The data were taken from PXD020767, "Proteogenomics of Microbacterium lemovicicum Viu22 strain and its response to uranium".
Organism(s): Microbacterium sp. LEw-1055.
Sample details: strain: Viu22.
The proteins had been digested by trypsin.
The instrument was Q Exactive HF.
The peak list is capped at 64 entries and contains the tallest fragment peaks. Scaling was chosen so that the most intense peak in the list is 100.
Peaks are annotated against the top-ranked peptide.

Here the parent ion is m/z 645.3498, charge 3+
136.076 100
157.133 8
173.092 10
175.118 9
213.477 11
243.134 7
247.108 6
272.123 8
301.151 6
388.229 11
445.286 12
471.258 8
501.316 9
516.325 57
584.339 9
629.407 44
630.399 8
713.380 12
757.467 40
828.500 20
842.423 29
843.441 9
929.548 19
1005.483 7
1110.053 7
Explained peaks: 136.076 immonium Y, 173.092 int(TA), 243.134 int(LE), 272.123 int(AEA), 301.151 int(TAQ), 445.286 y4+, 471.258 b5+, 516.325 y5+, 584.339 b6+, 629.407 y6+, 713.380 b7+, 757.467 y7+, 828.500 y8+, 842.423 b8+, 929.548 y9+, 1005.483 b9+
Peptide call: KAEAALEEYTAQLAAARK
Conf.: confident
Monoisotopic mass: 1933.0269 Da; Matched intensity: 83%; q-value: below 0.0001; Order taken from the database: K1-A5, A15-K18